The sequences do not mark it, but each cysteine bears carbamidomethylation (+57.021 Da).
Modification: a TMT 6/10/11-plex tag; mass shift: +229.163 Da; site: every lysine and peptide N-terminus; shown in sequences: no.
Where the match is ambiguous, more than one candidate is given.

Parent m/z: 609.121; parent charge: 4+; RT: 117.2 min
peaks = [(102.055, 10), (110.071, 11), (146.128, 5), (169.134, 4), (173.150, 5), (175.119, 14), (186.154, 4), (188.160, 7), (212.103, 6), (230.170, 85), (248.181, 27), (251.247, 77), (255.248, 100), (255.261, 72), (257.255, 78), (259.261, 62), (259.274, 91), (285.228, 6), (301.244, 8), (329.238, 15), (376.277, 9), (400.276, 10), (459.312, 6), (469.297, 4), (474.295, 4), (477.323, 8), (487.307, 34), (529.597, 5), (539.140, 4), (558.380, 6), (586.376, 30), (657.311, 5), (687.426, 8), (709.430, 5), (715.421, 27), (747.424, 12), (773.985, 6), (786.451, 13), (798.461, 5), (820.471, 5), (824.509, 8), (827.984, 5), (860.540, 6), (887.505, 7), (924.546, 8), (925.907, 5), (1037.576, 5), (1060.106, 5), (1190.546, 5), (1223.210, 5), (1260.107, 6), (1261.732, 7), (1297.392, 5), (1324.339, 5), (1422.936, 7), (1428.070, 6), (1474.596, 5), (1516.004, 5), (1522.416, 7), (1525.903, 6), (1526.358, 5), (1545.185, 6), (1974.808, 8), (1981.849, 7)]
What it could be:
* VASVEATLEKSTGIKGR	very high, 99%
Calculated mass: 2432.4571 Da
Share of listed intensity explained: 29%
Bonds covered: 9 of 16
Explained peaks:
  102.055 imm(E)
  175.119 y1
  230.170 tag ion
  301.244 a1
  329.238 b1
  400.276 b2
  459.312 a3
  469.297 b3-H2O
  474.295 y7^2
  487.307 b3
  558.380 a4
  586.376 b4
  687.426 a5
  715.421 b5
  773.985 y10^2
  786.451 b6
  824.509 y11^2
  887.505 b7
  924.546 y13^2

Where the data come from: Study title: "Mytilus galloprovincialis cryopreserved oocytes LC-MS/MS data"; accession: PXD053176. Derived from Mytilus galloprovincialis. Recorded for this sample: material: oocytes; multiplexed conditions: seawater control, DMSO 1.5 M, ethylene glycol 1.5 M, each cryoprotectant with flash freezing or monitored slow freezing; fraction: 7. Enzyme used for proteolysis: trypsin. Acquired on LTQ Orbitrap Elite.